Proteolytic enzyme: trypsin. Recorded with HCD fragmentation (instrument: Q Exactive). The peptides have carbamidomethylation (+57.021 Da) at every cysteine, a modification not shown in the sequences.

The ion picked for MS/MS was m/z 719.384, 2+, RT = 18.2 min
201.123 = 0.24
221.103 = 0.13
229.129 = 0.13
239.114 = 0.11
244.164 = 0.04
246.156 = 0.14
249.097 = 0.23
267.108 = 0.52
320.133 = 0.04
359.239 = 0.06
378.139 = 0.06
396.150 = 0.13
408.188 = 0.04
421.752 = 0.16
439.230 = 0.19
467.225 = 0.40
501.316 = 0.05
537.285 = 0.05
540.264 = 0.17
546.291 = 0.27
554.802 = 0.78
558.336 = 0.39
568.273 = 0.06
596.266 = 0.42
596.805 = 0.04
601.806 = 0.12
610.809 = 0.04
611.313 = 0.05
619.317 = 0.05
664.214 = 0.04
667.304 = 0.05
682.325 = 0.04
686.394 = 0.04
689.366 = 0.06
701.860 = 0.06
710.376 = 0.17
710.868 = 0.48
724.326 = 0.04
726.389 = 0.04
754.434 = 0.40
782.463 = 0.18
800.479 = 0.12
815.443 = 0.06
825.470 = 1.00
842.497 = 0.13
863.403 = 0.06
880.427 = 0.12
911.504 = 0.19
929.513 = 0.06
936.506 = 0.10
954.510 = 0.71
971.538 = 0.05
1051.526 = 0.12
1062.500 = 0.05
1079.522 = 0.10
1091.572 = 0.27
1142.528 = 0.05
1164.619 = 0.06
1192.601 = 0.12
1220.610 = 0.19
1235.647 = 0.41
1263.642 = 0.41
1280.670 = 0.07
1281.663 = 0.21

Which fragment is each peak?
| m/z | ion |
|---|---|
| 246.156 | y2 |
| 359.239 | y3 |
| 501.316 | y5 |
| 558.336 | y6 |
| 842.497 | y9 |
| 421.752 | y9 2+ |
| 971.538 | y10 |
| 554.802 | y11 2+ |
| 619.317 | y12 2+ |
| 201.123 | b2 |
| 467.225 | b4 |
| 596.266 | b5 |
| 667.304 | b6 |
| 724.326 | b7 |
| 880.427 | b8 |
| 1079.522 | b11 |
| 540.264 | b11 2+ |
| 1192.601 | b12 |
| 596.805 | b12 2+ |
| 1263.642 | b13 |
| 229.129 | y2-NH3 |
| 754.434 | y8-NH3 |
| 825.470 | y9-NH3 |
| 954.510 | y10-NH3 |
| 1091.572 | y11-NH3 |
| 546.291 | y11-NH3 2+ |
| 1220.610 | y12-NH3 |
| 610.809 | y12-NH3 2+ |
| 863.403 | b8-NH3 |
| 1062.500 | b11-NH3 |
| 439.230 | a4 |
| 568.273 | a5 |
| 1051.526 | a11 |
| 1164.619 | a12 |
| 1235.647 | a13 |
| 710.376 | p-H2O 2+ |
| 710.868 | p-NH3 2+ |
| 239.114 | internal-EH-CO |
| 249.097 | internal-EH-H2O |
| 267.108 | internal-EH |
| 378.139 | internal-EHE-H2O |
| 396.150 | internal-EHE |
| 611.313 | y12-NH3 2+ M+1 |

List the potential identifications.
SIEHEAGRGAALAR [0.99]

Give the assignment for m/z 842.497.
The m/z 842.497 peak is y9, meaning the last 9 residues (AGRGAALAR), charge 1+.